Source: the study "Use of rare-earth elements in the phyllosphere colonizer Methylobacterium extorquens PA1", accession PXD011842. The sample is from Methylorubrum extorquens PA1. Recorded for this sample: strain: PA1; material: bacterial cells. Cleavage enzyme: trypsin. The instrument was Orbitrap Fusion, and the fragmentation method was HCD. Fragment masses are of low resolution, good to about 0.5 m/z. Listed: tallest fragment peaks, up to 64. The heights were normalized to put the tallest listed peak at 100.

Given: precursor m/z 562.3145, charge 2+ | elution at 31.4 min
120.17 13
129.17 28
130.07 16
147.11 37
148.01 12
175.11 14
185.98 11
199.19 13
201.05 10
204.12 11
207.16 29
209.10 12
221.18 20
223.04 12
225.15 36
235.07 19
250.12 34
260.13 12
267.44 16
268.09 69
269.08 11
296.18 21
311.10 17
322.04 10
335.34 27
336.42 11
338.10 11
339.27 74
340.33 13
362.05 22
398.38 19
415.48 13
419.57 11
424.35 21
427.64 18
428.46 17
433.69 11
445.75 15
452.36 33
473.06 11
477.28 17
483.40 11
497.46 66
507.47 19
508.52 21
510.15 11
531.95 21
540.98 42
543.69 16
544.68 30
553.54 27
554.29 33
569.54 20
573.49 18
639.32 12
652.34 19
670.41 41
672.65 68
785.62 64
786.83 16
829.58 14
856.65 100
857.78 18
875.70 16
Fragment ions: 147.11 [y1 +K], 573.49 [y5], 672.65 [y6 +V], 785.62 [y7 +I], 856.65 [y8 +A], 497.46 [y9 2+ +H], 268.09 [b2 +(+43.01)-SH], 339.27 [b3 +A], 452.36 [b4 +I], 129.17 [y1-H2O], 250.12 [b2-H2O], 424.35 [a4], 553.54 [prec-H2O 2+], 857.78 [y8 13C]
Peptide candidates:
- (+43.01)-SHAIVQQGLK, high
PTMs: carbamylation on the N-terminus
Calculated mass: 1122.6146 Da
Mass error: -0.1 ppm
Explained intensity: 43%
Bond coverage: 6 of 9
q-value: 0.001
Neutral mass: 1122.614 Da